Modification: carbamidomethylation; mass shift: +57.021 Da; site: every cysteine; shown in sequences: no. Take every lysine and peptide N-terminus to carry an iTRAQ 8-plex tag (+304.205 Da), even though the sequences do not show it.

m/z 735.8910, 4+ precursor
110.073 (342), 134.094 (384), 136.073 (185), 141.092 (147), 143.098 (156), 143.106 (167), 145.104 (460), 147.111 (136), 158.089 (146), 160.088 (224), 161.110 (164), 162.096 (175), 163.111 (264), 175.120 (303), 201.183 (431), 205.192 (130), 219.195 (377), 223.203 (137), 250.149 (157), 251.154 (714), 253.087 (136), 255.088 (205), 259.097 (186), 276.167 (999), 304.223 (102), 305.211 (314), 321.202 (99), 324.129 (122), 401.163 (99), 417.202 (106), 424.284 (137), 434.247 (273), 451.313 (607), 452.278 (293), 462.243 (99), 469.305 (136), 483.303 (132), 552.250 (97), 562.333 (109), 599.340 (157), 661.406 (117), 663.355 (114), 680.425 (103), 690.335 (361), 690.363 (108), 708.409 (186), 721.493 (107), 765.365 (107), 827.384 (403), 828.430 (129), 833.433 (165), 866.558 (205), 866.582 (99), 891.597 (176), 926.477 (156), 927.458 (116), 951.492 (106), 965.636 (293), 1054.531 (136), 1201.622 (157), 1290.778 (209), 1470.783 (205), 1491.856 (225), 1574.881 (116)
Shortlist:
* EKVPIDSNTFFQVHGELDTR [99%]
Modifications: only the fixed ones
Elemental formula: C117[13C]14H206N34[15N]2O40
Error: -8.6 ppm
Matched intensity: 31%
Backbone bonds with an ion: 10 of 19
Order not shown by the fragments: P4-D6, S7-N8, T9-F11, V13-H14, G15-D18
Assigned peaks:
ion	m/z
y_2+	276.167
y_6+	690.335
immonium H	110.073
intact tag	305.211
y_1+	175.120
b_3+	965.636
b_1+	434.247
b_8+	1491.856
b_6+	1290.778
b_2+	866.558
precursor++	1470.783
y_8+	926.477
y_9+	1054.531
int HGE	324.129
b_9-H2O+	1574.881

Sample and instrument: Sample organism: Arachis hypogaea. Sample details: run type: fraction series; material: shell; extract: high-pH reversed-phase peptide fraction; itraq channels: mixed treatment conditions. Enzyme: trypsin. Tandem mass spectra were obtained on TripleTOF 5600.